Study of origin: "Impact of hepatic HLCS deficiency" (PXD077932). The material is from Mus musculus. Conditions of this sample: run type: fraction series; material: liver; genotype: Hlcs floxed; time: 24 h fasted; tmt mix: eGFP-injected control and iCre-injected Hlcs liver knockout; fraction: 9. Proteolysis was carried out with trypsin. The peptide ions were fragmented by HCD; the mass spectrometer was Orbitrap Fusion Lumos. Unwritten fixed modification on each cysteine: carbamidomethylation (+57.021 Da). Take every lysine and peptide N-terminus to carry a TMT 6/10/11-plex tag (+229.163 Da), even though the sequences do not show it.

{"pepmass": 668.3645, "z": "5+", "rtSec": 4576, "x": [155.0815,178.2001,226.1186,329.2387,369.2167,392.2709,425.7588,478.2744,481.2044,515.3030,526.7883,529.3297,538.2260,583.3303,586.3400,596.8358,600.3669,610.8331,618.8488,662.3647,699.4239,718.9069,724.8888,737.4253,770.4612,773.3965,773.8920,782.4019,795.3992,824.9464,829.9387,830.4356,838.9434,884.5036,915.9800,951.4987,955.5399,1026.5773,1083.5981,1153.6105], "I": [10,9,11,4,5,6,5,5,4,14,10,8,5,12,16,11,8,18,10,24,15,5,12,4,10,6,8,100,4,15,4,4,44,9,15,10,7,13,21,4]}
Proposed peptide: VADALANAAGHLDDLPGALSALSDLHAH[Oxidation]K
Match confidence: very likely, 90%
Modified residues: oxidation on H28
Formula: C140[13C]8H239N39[15N]2O46
Calculated mass: 3336.7832 Da
Precursor mass error: +0.9 ppm
Share of listed intensity explained: 88%
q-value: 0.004
Order not shown by the fragments: A2-D3, L12-D13, P16-G17, S23-D24, H28-K29
What each peak is: [(529.3297, "y2 +H[Oxidation]K"), (600.3669, "y3 +A"), (737.4253, "y4 +H"), (369.2167, "y4++"), (425.7588, "y5++ +L"), (526.7883, "y7++ +SD"), (583.3303, "y8++ +L"), (618.8488, "y9++ +A"), (662.3647, "y10++ +S"), (718.9069, "y11++ +L"), (329.2387, "b1 +V"), (515.3030, "b3 +AD"), (586.3400, "b4 +A"), (699.4239, "b5 +L"), (770.4612, "b6 +A"), (884.5036, "b7 +N"), (955.5399, "b8 +A"), (1026.5773, "b9 +A"), (1083.5981, "b10 +G"), (610.8331, "b11++ +H"), (724.8888, "b13++ +LD"), (782.4019, "b14++ +D"), (838.9434, "b15++ +L"), (915.9800, "b17++ +PG"), (951.4987, "b18++ +A"), (773.3965, "b14-H2O++"), (773.8920, "b14-NH3++"), (829.9387, "b15-H2O++"), (830.4356, "b15-NH3++"), (155.0815, "internal-PG"), (226.1186, "internal-PGA"), (481.2044, "internal-HLDD")]